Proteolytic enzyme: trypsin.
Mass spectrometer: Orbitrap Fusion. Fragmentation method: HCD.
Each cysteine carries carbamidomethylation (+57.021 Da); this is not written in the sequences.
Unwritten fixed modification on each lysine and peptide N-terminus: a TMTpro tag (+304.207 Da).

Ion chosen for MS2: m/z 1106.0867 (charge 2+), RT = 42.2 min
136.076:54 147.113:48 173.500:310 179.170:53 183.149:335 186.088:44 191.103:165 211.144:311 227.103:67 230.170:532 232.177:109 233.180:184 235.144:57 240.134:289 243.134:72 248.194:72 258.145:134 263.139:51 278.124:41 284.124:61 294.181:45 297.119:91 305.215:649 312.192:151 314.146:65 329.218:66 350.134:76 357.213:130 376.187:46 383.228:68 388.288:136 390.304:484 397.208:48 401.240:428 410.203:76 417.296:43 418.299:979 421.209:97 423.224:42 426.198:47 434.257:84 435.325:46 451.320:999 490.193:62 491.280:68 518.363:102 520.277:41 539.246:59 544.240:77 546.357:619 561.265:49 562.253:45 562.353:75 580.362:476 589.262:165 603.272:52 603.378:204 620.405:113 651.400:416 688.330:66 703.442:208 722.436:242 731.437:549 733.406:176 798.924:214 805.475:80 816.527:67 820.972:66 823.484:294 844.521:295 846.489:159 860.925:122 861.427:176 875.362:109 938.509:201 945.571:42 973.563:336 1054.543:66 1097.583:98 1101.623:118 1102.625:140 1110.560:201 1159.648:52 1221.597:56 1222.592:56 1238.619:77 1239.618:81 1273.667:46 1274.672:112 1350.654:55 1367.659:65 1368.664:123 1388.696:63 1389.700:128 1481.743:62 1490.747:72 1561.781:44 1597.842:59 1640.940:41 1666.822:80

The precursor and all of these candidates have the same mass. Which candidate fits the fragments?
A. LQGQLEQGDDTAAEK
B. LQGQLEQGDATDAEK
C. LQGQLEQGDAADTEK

Candidate A: LQGQLEQGDDTAAEK. Looking at matched b and y ions, we get 18 for A, 15 for B and 14 for C.

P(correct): 99%
Labelled peaks:
186.088	int(QG)
243.134	int(LE)
305.215	cleaved tag
314.146	int(QGQ)
390.304	a1
418.299	b1
451.320	y1
518.363	a2
546.357	b2
562.353	y2-H2O
580.362	y2
603.378	b3
651.400	y3
703.442	a4
722.436	y4
731.437	b4
805.475	y5-H2O
816.527	a5
823.484	y5
844.521	b5
938.509	y6
945.571	a6
973.563	b6
1097.583	precursor-NH3(2+)
1101.623	b7
1102.625	b7+i
1110.560	y8
1221.597	y9-NH3
1222.592	y9-NH3+i
1238.619	y9
1239.618	y9+i
1273.667	b9
1367.659	y10
1388.696	b10